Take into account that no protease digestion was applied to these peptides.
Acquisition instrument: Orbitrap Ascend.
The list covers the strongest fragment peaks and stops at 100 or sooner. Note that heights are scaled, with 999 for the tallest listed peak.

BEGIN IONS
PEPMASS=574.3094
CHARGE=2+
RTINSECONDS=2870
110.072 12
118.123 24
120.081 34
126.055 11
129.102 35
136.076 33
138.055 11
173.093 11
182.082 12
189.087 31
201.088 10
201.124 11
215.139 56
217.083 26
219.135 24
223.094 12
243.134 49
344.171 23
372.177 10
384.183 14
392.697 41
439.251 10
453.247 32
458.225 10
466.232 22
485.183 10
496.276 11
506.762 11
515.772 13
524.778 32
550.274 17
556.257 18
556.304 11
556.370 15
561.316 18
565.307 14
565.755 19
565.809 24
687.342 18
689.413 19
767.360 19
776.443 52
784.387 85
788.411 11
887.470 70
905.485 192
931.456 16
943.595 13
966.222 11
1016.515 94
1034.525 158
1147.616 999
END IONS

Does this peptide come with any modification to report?
Nope.

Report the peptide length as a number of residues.
Its length is 9 residues.

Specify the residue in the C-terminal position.
V = valine.

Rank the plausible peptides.
#1 IEESKRWTV (prob. 99%)

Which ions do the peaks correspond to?
y2-H2O (201.124); a2 (215.139); y2 (219.135); b2 (243.134); b3 (372.177); y7++ (453.247); b8-H2O++ (506.762); b8++ (515.772); y4 (561.316); precursor-H2O++ (565.307); y5 (689.413); y6 (776.443); y7-H2O (887.470); y7 (905.485); y8-H2O (1016.515); y8 (1034.525); precursor (1147.616)